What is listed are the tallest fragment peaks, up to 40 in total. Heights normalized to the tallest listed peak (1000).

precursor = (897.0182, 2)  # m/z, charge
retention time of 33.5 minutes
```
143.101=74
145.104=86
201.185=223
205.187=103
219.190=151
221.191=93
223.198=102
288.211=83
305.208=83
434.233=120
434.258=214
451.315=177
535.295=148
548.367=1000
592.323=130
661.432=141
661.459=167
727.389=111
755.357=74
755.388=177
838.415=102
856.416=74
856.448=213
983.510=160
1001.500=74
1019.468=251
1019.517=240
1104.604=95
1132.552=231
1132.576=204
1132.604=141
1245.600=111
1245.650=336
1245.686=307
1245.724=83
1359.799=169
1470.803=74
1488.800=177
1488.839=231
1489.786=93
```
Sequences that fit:
- (itraq8)-ETGYTYILPK(itraq8): 0.99
Mods: an iTRAQ 8-plex tag on the N-terminus and an iTRAQ 8-plex tag on K10; Molecular formula: C70[13C]14H133N17[15N]2O23; Cleavages seen: 9 of 9; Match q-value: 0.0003; Species: Felis catus; Precursor neutral mass: 1792.022 Da
Peaks accounted for: y1 = 451.315; y2 = 548.367; y3 = 661.459; y9 = 1359.799; b1 = 434.258; b2 = 535.295; b3 = 592.323; b4 = 755.388; b5 = 856.448; b6 = 1019.517; b7 = 1132.576; b8 = 1245.650; b5-H2O = 838.415; b6-H2O = 1001.500; a4 = 727.389

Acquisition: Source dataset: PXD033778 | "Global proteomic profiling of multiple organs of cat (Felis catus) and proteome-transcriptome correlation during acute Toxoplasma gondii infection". This one is from Felis catus. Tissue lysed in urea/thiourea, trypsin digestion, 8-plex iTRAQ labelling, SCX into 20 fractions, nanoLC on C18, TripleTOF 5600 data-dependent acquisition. The sample: time: 7 days post-infection. Cleavage enzyme: trypsin. These spectra were measured on TripleTOF 5600.